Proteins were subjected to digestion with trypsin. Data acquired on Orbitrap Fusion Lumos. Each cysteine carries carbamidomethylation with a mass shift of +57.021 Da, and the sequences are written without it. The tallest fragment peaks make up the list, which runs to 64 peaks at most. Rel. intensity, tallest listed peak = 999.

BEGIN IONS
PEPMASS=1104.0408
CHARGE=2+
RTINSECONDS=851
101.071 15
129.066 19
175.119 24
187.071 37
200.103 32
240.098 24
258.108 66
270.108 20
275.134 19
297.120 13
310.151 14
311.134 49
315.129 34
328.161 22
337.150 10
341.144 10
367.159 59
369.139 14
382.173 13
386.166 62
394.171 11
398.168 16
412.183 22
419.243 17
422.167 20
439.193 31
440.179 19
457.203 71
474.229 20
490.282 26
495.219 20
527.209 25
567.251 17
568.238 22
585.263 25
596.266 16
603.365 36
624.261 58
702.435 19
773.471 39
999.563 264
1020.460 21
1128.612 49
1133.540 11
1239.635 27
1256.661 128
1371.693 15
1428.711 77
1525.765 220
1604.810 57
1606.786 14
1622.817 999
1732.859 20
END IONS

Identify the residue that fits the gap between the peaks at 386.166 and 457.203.
The spacing comes out at 71.037. That corresponds to alanine (A), residue mass 71.037.

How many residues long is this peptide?
Number of residues: 21.

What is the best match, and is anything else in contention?
AGEQAQPPGDQEPEAVLAMLR
Chance of being right: 0.99

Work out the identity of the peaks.
101.071 [a_2]; 129.066 [b_2]; 175.119 [y_1]; 187.071 [int(GE)]; 200.103 [int(QA)]; 240.098 [b_3-H2O]; 258.108 [b_3]; 270.108 [int(PGD)]; 297.120 [int(GEQ-H2O)]; 315.129 [int(GEQ)]; 328.161 [int(QAQ)]; 367.159 [int(PPGD)]; 369.139 [b_4-NH3]; 386.166 [b_4]; 398.168 [int(PGDQ)]; 419.243 [y_3]; 439.193 [b_5-H2O]; 440.179 [b_5-NH3]; 457.203 [b_5]; 490.282 [y_4]; 495.219 [int(PPGDQ)]; 527.209 [int(PGDQE)]; 567.251 [b_6-H2O]; 568.238 [b_6-NH3]; 585.263 [b_6]; 603.365 [y_5]; 624.261 [int(PPGDQE)]; 702.435 [y_6]; 773.471 [y_7]; 999.563 [y_9]; 1128.612 [y_10]; 1239.635 [y_11-NH3]; 1256.661 [y_11]; 1371.693 [y_12]; 1428.711 [y_13]; 1525.765 [y_14]; 1604.810 [y_15-H2O]; 1622.817 [y_15]; 1732.859 [y_16-H2O]

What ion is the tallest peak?
The peak at m/z 1622.817 is y_15: the last 15 residues (PPGDQEPEAVLAMLR), charge 1+.